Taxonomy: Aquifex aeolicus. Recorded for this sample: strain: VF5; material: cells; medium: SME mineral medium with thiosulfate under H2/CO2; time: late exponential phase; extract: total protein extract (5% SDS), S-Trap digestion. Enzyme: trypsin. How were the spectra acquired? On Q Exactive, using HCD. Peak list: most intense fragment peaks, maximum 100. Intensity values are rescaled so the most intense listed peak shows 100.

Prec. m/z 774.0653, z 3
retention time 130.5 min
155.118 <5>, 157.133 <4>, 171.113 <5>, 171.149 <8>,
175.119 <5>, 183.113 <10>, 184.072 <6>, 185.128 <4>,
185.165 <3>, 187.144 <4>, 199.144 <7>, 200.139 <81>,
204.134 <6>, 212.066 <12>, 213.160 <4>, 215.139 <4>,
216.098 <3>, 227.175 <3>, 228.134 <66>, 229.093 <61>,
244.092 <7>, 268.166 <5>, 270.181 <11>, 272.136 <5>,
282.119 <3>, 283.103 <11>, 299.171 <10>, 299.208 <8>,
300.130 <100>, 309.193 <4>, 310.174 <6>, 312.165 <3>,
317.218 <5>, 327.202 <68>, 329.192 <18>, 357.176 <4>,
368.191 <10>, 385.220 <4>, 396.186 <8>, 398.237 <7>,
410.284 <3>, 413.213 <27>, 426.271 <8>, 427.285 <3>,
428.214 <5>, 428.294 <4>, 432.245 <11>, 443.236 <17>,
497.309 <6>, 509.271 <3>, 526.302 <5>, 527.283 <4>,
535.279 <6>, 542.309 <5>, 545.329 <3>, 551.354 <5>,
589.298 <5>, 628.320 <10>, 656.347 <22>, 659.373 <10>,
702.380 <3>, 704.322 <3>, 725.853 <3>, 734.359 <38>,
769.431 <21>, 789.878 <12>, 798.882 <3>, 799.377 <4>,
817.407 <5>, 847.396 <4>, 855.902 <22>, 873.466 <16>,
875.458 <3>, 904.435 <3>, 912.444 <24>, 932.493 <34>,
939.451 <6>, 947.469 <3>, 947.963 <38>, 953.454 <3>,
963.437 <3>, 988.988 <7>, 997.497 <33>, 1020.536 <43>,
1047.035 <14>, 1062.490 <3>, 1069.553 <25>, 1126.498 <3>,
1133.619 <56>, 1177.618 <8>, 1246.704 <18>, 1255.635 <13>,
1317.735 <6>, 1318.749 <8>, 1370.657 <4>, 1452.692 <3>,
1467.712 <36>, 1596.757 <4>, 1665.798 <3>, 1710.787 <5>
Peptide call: NLVVALNEPDWHYINVNPGR [high, 99%]
Modifications: none | Theoretical neutral mass: 2319.1760 Da | Precursor error: -0.8 ppm | Matched intensity: 60% | From protein: Proline--tRNA ligase (proS, O66690) | Protein positions: 355-374 | Species: Aquifex aeolicus | Observed mass: 2319.174 Da
Peak labels: 175.119 = y1, 329.192 = y3, 443.236 = y4, 542.309 = y5, 656.347 = y6, 769.431 = y7, 385.220 = y7 2+, 932.493 = y8, 1069.553 = y9, 535.279 = y9 2+, 1255.635 = y10, 628.320 = y10 2+, 1370.657 = y11, 1467.712 = y12, 734.359 = y12 2+, 1596.757 = y13, 798.882 = y13 2+, 1710.787 = y14, 855.902 = y14 2+, 912.444 = y15 2+, 947.963 = y16 2+, 997.497 = y17 2+, 1047.035 = y18 2+, 228.134 = b2, 327.202 = b3, 426.271 = b4, 497.309 = b5, 312.165 = y3-NH3, 725.853 = y12-NH3 2+, 789.878 = y13-H2O 2+, 847.396 = y14-NH3 2+, 939.451 = y16-NH3 2+, 988.988 = y17-NH3 2+, 309.193 = b3-H2O, 310.174 = b3-NH3, 200.139 = a2, 299.208 = a3, 157.133 = internal AL-CO, 171.113 = internal VA, 171.149 = internal VV-CO, 185.128 = internal AL, 185.165 = internal LV-CO, 199.144 = internal VV, 213.160 = internal LV, 216.098 = internal NE-CO, 244.092 = internal NE, 270.181 = internal VVA, 299.171 = internal ALN, 357.176 = internal LNE, 368.191 = internal VNPG, 398.237 = internal VALN, 428.214 = internal ALNE, 799.377 = y13 2+ isotope
Looks chimeric with: NNAIIFVDNIDLGK, charge 2, m/z 773.41; its peaks: 204.134 = y2, 229.093 = b2, 300.130 = b3, 317.218 = y3, 413.213 = b4, 432.245 = y4, 526.302 = b5, 545.329 = y5, 659.373 = y6, 873.466 = y8, 1020.536 = y9, 1133.619 = y10, 1246.704 = y11, 1317.735 = y12